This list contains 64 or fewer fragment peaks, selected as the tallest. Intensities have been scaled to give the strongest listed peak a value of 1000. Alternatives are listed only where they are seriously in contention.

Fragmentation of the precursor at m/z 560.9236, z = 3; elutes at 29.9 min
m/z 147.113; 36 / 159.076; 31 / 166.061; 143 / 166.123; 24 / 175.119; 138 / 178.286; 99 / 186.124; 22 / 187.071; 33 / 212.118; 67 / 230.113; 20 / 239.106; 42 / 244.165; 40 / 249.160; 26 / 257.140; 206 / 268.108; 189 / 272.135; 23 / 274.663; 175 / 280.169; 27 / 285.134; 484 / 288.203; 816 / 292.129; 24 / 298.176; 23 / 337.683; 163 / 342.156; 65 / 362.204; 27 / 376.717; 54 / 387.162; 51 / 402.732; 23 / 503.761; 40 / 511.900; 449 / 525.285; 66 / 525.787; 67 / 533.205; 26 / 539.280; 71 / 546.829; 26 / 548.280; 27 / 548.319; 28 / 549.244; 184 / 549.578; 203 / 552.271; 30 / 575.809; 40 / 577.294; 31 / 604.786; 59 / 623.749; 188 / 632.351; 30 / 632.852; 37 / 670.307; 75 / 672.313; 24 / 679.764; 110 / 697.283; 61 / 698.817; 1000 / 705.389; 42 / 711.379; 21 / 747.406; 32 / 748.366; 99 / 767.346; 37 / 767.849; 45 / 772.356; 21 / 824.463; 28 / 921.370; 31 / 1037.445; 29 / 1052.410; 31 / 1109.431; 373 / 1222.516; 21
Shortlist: {"FHGMYQQDDRDIR": "high"}
Molecular formula: C71H105N23O23S | Theoretical neutral mass: 1679.7474 Da | Intensity explained: 55% | Bonds covered: 8 of 12 | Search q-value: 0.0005 | From protein: Sulfite reductase [NADPH] hemoprotein beta-component (cysI, Q8X7U2) | Organism: Escherichia coli | Measured neutral mass: 1679.749 Da
Matched peaks: 175.12 -> y1+ | 257.14 -> a2+ | 272.14 -> int. DR | 280.17 -> y4++ | 285.13 -> b2+ | 288.20 -> y2+ | 292.13 -> int. YQ | 337.68 -> y5++ | 342.16 -> b3+ | 387.16 -> int. DDR | 511.90 -> y12+++ | 604.79 -> y9++ | 670.31 -> y10++ | 697.28 -> b11++ | 698.82 -> y11++ | 767.35 -> y12++ | 767.85 -> y12++ isotope | 772.36 -> y6-NH3+

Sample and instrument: The analysed material came from Escherichia coli. Proteins were subjected to digestion with trypsin. Tandem mass spectra were obtained on Orbitrap Fusion Lumos.